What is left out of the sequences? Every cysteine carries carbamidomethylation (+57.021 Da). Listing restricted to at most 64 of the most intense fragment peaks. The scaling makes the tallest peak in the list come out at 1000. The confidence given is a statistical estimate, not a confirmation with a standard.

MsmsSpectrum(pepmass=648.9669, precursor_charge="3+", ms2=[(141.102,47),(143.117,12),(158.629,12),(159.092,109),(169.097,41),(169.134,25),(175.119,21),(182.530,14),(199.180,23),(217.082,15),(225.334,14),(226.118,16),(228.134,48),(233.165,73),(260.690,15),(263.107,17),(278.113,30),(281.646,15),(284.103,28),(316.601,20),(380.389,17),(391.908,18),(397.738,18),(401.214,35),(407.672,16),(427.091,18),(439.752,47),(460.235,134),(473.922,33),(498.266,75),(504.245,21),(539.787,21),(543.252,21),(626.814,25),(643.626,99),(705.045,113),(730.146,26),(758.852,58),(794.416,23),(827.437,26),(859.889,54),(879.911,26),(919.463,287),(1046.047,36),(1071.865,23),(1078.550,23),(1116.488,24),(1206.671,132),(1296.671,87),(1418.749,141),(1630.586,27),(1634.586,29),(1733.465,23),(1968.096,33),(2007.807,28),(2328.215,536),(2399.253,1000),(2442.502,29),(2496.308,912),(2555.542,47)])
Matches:
1. WNQTDVNMEGGSKPPER - fairly confident, 90%
PTMs: none
Molecular formula: C81H125N25O29S
Calculated monoisotopic mass: 1943.8796 Da
Share of listed intensity explained: 8%
Backbone bonds with an ion: 6 of 16
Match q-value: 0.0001
Source protein: Tip-associated protein (Nxf3, Q4ZGD9)
Protein positions: 72-88
Measured neutral mass: 1943.879 Da
Peak labels:
* 159.09 = W immonium
* 175.12 = y1
* 284.10 = b2-NH3
* 401.21 = y3
* 498.27 = y4
* 758.85 = y14 2+
* 827.44 = y8
* 879.91 = y16 2+

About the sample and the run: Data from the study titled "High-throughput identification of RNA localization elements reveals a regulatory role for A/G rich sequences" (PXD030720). Species: Mus musculus. Experimental condition: material: RNA pull-down eluate from differentiated neuronal cell lysate; extract: desthiobiotinylated RNA affinity purification. Peptides were produced with trypsin as the protease. Spectrometer: Q Exactive HF. The software merged each recognised isotope cluster into one peak at charge 1.